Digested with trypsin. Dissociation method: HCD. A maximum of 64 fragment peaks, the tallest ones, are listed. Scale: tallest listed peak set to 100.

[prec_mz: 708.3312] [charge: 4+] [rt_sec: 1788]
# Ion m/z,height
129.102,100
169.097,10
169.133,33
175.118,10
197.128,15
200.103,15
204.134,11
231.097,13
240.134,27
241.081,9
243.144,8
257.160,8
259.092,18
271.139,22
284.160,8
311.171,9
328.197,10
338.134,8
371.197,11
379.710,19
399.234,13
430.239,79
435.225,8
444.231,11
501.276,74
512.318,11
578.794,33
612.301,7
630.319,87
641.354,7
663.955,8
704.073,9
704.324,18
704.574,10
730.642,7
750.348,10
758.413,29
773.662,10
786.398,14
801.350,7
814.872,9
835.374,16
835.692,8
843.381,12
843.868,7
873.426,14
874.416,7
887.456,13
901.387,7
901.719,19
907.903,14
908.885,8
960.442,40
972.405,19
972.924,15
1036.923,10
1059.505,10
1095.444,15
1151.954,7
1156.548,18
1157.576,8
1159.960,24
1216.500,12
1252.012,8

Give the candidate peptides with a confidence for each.
KGAAAIEAEDREEEEGEEEKEAPTGR [99%]

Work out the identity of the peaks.
169.097 (b2-NH3), 175.118 (y1), 200.103 (internal-GAA), 231.097 (internal-EE-CO), 240.134 (b3-NH3), 241.081 (internal-EE-H2O), 257.160 (b3), 259.092 (internal-EE), 271.139 (internal-GAAA), 311.171 (b4-NH3), 328.197 (b4), 371.197 (y7-NH3^2+), 379.710 (y7^2+), 399.234 (b5), 430.239 (y4), 435.225 (y8-H2O^2+), 444.231 (y8^2+), 501.276 (y5), 512.318 (b6), 630.319 (y6), 641.354 (b7), 663.955 (y17^3+), 704.073 (prec-NH3^4+), 704.324 (prec-NH3^4+ 13C), 704.574 (prec-NH3^4+ 13C2), 750.348 (b14^2+), 758.413 (y7), 773.662 (y20^3+), 814.872 (b15^2+), 843.381 (b16^2+), 887.456 (y8), 907.903 (b17^2+)

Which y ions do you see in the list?
y1, y4, y5, y6, y7, y8, y17 and y20.

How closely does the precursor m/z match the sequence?
A theoretical m/z of 708.3298 puts the error at +2.0 ppm.